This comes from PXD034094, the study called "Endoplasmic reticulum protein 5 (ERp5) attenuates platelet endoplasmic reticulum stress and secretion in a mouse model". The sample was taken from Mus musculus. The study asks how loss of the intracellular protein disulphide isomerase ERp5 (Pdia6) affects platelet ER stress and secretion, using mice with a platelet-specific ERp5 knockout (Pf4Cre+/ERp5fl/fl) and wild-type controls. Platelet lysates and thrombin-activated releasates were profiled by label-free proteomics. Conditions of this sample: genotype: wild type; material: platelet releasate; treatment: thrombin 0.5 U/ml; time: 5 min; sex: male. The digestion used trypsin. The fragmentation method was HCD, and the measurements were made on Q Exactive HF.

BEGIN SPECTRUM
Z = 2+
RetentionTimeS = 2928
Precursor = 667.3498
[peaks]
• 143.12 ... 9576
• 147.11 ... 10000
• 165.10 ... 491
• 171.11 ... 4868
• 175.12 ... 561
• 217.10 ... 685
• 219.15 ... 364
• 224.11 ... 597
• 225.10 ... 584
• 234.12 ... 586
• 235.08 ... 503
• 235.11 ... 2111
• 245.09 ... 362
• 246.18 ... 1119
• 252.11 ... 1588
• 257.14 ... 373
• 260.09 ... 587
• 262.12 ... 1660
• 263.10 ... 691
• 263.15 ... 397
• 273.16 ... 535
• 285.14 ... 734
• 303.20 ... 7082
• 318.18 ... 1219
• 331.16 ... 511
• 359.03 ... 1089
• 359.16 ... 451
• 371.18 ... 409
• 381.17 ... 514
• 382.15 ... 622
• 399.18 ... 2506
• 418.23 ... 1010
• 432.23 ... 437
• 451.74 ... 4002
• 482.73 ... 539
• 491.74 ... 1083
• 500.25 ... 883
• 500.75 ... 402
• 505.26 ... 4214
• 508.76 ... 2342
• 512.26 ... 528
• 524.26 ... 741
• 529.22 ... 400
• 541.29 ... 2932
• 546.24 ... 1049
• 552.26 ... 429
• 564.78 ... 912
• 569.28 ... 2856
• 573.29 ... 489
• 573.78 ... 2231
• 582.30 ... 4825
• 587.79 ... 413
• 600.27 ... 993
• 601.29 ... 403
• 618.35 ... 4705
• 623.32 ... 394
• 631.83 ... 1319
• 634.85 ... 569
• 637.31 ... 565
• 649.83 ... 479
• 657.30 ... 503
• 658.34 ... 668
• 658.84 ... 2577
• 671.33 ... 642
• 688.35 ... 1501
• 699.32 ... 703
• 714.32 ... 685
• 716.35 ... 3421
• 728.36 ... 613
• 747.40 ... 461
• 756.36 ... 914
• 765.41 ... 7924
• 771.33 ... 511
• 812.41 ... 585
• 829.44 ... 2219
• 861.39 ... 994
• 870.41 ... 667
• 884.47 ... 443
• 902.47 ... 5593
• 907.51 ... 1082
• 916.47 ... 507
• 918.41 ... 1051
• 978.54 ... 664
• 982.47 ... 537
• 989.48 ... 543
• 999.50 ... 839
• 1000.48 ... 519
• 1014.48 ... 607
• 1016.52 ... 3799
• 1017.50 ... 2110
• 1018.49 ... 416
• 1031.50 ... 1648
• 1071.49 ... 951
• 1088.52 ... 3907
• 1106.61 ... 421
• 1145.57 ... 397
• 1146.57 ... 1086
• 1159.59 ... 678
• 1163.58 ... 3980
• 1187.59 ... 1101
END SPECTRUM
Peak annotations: 147.11 (y1) | 246.18 (y2) | 303.20 (y3) | 418.23 (y4) | 505.26 (y5) | 618.35 (y6) | 765.41 (y7) | 902.47 (y8) | 451.74 (y8²⁺) | 1016.52 (y9) | 508.76 (y9²⁺) | 1163.58 (y10) | 582.30 (y10²⁺) | 631.83 (y11²⁺) | 171.11 (b2) | 318.18 (b3) | 432.23 (b4) | 569.28 (b5) | 716.35 (b6) | 829.44 (b7) | 916.47 (b8) | 1031.50 (b9) | 1088.52 (b10) | 1187.59 (b11) | 747.40 (y7-H2O) | 884.47 (y8-H2O) | 999.50 (y9-NH3) | 500.25 (y9-NH3²⁺) | 1145.57 (y10-H2O) | 1146.57 (y10-NH3) | 573.29 (y10-H2O²⁺) | 573.78 (y10-NH3²⁺) | 623.32 (y11-NH3²⁺) | 699.32 (b6-NH3) | 812.41 (b7-NH3) | 1071.49 (b10-NH3) | 143.12 (a2) | 541.29 (a5) | 688.35 (a6) | 1159.59 (a11) | 658.34 (precursor-H2O²⁺) | 658.84 (precursor-NH3²⁺) | 224.11 (int(NH-CO)) | 234.12 (int(FN-CO)) | 252.11 (int(NH)) | 257.14 (int(HF-CO)) | 260.09 (int(SDG)) | 262.12 (int(FN)) | 285.14 (int(HF)) | 359.16 (int(SDGV)) | 399.18 (int(FNH)) | 512.26 (int(NHFI)) | 546.24 (int(FNHF))
Proposed peptide: AVFNHFISDGVK
Conf.: firm
Lower-ranked matches: none
PTMs: none; Formula: C62H92N16O17; Precursor mass error: +1.8 ppm; Bonds covered: 11 of 11; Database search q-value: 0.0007; Organism: Mus musculus; Observed mass: 1332.685 Da; Peptide ends: one end was not made by the enzyme; Order taken from the database: none